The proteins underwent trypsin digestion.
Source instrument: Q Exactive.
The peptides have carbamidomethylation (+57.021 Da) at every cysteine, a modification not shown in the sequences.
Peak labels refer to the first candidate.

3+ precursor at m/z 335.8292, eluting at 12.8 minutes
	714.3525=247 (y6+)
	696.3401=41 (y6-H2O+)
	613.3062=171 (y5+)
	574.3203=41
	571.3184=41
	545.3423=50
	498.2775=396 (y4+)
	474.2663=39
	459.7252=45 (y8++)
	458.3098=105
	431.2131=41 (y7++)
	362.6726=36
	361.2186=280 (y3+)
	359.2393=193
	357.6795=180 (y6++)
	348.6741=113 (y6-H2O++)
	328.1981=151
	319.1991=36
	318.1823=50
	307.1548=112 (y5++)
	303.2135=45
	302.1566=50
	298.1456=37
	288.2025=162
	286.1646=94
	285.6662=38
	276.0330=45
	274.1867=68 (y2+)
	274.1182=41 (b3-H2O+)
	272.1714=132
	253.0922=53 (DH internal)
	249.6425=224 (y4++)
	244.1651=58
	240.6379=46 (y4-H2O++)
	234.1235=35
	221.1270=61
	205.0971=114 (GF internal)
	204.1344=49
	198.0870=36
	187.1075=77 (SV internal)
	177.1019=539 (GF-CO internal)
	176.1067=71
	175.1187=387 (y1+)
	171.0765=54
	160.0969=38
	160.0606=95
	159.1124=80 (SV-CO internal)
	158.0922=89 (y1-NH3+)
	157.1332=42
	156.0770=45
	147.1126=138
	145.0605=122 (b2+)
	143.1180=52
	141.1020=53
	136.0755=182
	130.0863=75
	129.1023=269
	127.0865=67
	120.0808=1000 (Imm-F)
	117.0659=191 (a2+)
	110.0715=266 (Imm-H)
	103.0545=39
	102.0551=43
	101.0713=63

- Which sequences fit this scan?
  SGFTDHSVR (confident)

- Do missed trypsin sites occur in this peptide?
  None present.

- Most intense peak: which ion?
  Assignment for m/z 120.0808: Imm-F, i.e. the immonium ion of phenylalanine.